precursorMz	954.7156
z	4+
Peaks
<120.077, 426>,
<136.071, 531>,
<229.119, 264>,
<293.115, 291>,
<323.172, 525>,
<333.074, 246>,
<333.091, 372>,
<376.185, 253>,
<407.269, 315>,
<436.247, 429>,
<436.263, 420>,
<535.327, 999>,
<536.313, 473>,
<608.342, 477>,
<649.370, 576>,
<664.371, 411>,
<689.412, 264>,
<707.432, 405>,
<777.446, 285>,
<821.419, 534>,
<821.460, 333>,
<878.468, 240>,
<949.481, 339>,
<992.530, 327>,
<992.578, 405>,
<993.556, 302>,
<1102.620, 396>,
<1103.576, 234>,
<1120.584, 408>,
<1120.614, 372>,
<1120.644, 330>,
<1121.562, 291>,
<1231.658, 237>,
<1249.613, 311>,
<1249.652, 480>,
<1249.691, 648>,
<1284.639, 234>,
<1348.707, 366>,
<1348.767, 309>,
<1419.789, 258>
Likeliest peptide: ATPPQIVNGDQYC(+57.02)GDYELFVEAVEQNTLQEFLK (fairly confident, 90%)
Modifications: carbamidomethylation on C13
Chemical formula: C170H255N41O57S
Error: +7.8 ppm
Bond coverage: 13 of 32
Source protein: SH3 domain-binding glutamic acid-rich-like protein 3 (SH3BGRL3, Q9H299)
Residues: 59-91
Protein's organism: Homo sapiens
Observed mass: 3814.833 Da
Order taken from the database: A1-I6, V7-N8, D10-Q11, C13-A22, N26-T27, F31-K33
Fragment ions: internal PPQIV at 535.327, internal PPQIVN at 649.370, internal PPQ at 323.172, y10 at 1249.652, b6 at 608.342, y4 at 536.313, y5 at 664.371, y9 at 1120.614, internal C(+57.02)GD at 333.091, y11 at 1348.707, b8 at 821.460, y8 at 992.530, y3 at 407.269, b11 at 1121.562, y6 at 777.446, b7-H2O at 689.412, b9 at 878.468, y10-H2O at 1231.658, y9-NH3 at 1103.576, b12 at 1284.639

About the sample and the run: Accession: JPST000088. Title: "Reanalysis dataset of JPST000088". Derived from Homo sapiens. Raw data were re-searched with three search engines and a combined score under target-decoy FDR control. Runs are repeated analyses of the same fibroblast line, with no experimental groups. Digested with trypsin. Mass spectrometer used: TripleTOF 5600.